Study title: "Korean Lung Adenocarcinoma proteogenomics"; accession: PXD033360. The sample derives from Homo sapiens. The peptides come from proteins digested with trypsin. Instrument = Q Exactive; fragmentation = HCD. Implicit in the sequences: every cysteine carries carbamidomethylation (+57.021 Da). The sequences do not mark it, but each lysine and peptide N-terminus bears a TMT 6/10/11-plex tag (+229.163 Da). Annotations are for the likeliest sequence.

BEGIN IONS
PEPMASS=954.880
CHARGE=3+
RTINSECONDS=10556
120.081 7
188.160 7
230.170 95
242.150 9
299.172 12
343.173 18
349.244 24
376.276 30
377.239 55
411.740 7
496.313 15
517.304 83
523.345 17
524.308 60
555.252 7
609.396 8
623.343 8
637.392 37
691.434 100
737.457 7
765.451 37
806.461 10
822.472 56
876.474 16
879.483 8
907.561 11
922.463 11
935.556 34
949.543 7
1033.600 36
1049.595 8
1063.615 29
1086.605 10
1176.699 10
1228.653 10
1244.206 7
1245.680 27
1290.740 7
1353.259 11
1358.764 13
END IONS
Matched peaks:
- 691.434: y4
- 230.170: whole tag
- 517.304: y7++
- 524.308: b2
- 822.472: b5
- 377.239: b1
- 765.451: b4
- 637.392: b3
- 1033.600: y7
- 935.556: b6
- 376.276: y1
- 1063.615: b7
- 1245.680: y9
- 349.244: a1
- 343.173: internal DAR
- 523.345: y2
- 496.313: a2
- 1358.764: y10
- 299.172: internal LQG
- 907.561: a6
- 1176.699: b8
- 1086.605: b17++
- 806.461: y5
- 1228.653: y9-NH3
- 242.150: internal LQ
- 609.396: a3
- 1049.595: y17++
- 623.343: y9++
- 120.081: immonium F
- 737.457: a4
- 555.252: internal PDARD
- 1290.740: b9
Peptide: FFLQGIQLNTILPDARDPAFK, 99%
Mods: only the fixed ones; Matched intensity: 92%; Bonds covered: 16 of 20; From protein: Lysosome-associated membrane glycoprotein 1 (LAMP1, P11279); Taxon: Homo sapiens